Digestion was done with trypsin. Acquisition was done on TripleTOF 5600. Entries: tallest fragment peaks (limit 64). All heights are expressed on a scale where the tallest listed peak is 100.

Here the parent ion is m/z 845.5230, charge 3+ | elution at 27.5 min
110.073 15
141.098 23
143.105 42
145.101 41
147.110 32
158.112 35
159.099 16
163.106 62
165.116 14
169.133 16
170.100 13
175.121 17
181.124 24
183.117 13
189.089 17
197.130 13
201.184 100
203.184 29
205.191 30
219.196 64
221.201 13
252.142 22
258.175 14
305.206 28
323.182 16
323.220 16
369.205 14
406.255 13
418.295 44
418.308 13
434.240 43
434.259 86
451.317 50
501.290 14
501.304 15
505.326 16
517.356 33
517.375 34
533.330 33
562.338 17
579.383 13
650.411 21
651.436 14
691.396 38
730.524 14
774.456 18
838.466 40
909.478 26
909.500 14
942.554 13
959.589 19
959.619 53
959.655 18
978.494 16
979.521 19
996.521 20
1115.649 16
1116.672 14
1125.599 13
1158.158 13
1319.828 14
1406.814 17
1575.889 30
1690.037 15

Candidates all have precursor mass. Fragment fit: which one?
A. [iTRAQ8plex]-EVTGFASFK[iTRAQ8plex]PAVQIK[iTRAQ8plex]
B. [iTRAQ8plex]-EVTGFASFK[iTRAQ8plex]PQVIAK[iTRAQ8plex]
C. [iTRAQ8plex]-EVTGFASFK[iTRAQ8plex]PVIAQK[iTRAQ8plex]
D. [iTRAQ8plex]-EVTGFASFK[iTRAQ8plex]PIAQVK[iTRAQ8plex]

C: [iTRAQ8plex]-EVTGFASFK[iTRAQ8plex]PVIAQK[iTRAQ8plex]. The matched b and y ions number 9 for A, 9 for B, 11 for C and 9 for D.

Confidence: firm, 99%
Fragment matches: 451.317 = y1, 579.383 = y2, 650.411 = y3, 959.619 = y6, 434.259 = b1, 533.330 = b2, 691.396 = b4, 838.466 = b5, 909.500 = b6, 996.521 = b7, 1575.889 = b9, 942.554 = y12-NH3++, 1125.599 = b8-H2O, 406.255 = a1, 505.326 = a2